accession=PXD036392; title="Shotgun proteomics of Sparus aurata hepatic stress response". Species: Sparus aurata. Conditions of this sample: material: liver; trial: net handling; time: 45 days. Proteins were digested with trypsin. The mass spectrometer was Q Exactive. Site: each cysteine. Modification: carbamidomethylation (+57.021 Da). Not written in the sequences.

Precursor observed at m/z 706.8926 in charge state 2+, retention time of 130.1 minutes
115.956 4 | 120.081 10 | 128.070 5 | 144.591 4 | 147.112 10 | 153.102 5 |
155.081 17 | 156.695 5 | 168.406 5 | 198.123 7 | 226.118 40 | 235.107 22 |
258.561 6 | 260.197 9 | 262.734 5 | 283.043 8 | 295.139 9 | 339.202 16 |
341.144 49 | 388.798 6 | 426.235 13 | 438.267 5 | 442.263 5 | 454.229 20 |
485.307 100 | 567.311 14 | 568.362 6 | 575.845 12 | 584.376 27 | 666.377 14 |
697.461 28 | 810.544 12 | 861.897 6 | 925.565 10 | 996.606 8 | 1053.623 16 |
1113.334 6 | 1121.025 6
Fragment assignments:
147.11,y1+ +K
260.20,y2+ +I
485.31,y4+ +PQ
584.38,y5+ +V
697.46,y6+ +I
810.54,y7+ +I
925.57,y8+ +D
996.61,y9+ +A
1053.62,y10+ +G
575.85,y11++ +P
235.11,a2+
155.08,internal PG
198.12,internal PQ-CO
226.12,internal PQ
339.20,internal PQI
341.14,internal PGAD
438.27,internal IVPQ
454.23,internal PGADI
567.31,internal PGADII
120.08,Imm-F
ID: DFPGADIIVPQIK
Reliability: 99%
Calculated monoisotopic mass: 1411.7711 Da | Precursor error: -0.3 ppm | Bond coverage: 10 of 12 | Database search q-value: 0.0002 | Protein's organism: Sparus aurata | Order taken from the database: D1-F2, P10-Q11